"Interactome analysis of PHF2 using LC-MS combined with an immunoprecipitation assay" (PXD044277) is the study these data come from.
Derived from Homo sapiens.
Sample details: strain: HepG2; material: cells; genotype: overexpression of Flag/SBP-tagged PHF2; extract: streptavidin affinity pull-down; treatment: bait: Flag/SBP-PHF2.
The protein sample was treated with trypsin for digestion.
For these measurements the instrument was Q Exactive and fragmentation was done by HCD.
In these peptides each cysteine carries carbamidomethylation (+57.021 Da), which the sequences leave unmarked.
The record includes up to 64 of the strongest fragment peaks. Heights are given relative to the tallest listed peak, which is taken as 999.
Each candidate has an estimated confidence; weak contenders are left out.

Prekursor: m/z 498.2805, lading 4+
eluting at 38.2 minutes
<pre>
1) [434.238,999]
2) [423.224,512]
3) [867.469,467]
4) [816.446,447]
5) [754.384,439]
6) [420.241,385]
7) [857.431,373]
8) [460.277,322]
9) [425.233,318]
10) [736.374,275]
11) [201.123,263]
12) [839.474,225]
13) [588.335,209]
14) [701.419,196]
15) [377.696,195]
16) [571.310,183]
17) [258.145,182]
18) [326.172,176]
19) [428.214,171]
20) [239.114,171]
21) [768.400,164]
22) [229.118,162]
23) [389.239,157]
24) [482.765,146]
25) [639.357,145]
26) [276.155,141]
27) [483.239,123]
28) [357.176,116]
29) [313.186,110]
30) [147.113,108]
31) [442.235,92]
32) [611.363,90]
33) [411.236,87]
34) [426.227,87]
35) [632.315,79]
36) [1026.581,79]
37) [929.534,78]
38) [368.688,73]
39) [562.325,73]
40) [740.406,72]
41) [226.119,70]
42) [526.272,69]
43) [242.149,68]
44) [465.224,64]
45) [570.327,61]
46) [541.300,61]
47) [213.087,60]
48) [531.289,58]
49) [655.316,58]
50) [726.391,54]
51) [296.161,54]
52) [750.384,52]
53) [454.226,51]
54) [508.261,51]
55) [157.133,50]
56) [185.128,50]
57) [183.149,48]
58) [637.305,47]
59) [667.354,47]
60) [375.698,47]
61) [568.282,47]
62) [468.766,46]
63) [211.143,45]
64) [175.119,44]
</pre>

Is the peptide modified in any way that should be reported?
No modifications to list.

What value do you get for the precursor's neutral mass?
Using (m/z − 1.00728) × 4, the mass is 1989.093 Da.

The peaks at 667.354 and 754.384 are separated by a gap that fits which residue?
The residue mass of serine (S) is 87.032, which matches the gap of 87.030.

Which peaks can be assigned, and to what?
y1+ (147.113); y2+ (276.155); y3+ (389.239); y4+ (460.277); y5+ (588.335); y6+ (701.419); y7+ (816.446); y8+ (929.534); y9+ (1026.581); y10++ (562.325); b2+ (229.118); b7+ (667.354); b8+ (754.384); b8++ (377.696); b9+ (867.469); b9++ (434.238); b10++ (482.765); b11++ (531.289); y5-H2O+ (570.327); y5-NH3+ (571.310); b8-H2O+ (736.374); b8-H2O++ (368.688); b9-H2O++ (425.233); a2+ (201.123); a3+ (258.145); a7+ (639.357); a8+ (726.391); a9+ (839.474); internal AL-CO (157.133); internal LP-CO (183.149); internal AL (185.128); internal LP (211.143); internal PGA (226.119); internal LQ (242.149); internal LQA (313.186); internal PLD (326.172); internal DLQ (357.176); internal PPLD (423.224); internal DLQA (428.214)

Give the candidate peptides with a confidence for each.
* VEGRPGASLPPLDLQALEK, confident

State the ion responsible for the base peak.
Identity of m/z 434.238: b9++ - the first 9 residues (VEGRPGASL), charge 2+.